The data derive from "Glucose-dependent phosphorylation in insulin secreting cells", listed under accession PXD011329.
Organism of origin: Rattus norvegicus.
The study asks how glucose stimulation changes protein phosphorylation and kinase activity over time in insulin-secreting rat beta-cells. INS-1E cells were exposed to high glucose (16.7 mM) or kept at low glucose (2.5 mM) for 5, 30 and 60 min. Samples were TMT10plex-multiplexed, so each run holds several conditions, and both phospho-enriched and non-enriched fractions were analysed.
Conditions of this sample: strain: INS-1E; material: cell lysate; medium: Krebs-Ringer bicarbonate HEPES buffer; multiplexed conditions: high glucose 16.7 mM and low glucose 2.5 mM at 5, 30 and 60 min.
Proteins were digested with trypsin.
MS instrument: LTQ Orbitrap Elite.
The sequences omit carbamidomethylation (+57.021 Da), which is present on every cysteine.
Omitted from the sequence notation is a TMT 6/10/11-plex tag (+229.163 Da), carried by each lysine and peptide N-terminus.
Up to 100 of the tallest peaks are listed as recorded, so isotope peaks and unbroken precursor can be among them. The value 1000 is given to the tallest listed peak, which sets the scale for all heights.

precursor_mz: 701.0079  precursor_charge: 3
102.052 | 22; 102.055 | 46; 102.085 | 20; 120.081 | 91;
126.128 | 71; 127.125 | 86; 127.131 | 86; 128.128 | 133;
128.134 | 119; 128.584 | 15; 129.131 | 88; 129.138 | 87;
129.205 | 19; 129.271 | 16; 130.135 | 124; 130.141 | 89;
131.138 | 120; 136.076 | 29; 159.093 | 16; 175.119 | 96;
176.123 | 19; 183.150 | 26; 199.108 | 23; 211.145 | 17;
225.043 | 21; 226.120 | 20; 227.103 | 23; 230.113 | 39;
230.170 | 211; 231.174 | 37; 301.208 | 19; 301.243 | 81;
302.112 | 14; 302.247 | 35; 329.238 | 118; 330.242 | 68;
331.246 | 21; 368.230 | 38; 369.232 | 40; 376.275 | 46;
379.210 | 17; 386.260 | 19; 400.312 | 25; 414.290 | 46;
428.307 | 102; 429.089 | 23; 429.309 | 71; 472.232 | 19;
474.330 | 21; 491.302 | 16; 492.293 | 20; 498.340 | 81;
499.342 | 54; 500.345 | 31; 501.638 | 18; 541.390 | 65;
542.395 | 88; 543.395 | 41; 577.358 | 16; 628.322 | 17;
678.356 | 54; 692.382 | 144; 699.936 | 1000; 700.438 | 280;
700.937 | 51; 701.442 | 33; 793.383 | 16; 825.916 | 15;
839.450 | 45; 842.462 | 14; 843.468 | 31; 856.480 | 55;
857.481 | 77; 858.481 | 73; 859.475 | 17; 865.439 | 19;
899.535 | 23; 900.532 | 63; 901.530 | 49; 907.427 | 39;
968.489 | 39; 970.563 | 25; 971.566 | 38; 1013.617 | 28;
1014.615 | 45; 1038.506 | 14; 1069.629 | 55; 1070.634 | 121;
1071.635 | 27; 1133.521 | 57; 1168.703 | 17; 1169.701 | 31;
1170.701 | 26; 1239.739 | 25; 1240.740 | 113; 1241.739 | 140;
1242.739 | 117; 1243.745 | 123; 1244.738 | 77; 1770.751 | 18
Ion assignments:
175.119  y1
379.210  y3
492.293  y4
678.356  y6
793.383  y7
907.427  y8
1133.521  y10
301.208  b1
414.290  b2
577.358  b3
692.382  b4
839.450  b5
968.489  b6
102.055  E immonium
120.081  F immonium
136.076  Y immonium
230.170  intact tag
126.128  reporter ion
127.125  reporter ion
127.131  reporter ion
128.128  reporter ion
128.134  reporter ion
129.131  reporter ion
129.138  reporter ion
130.135  reporter ion
130.141  reporter ion
131.138  reporter ion
176.123  y1 isotope
231.174  intact tag isotope
Proposed sequence: ALYDFEPENDGELGFR, 99%
Modifications: only the fixed ones
Formula: C92[13C]4H138N21[15N]O31
Mass error: +0.8 ppm
Share of listed intensity explained: 32%
Organism: Rattus norvegicus
Measured neutral mass: 2100.002 Da
Residues whose order the peaks leave open: P7-E8, G11-E12, G14-F15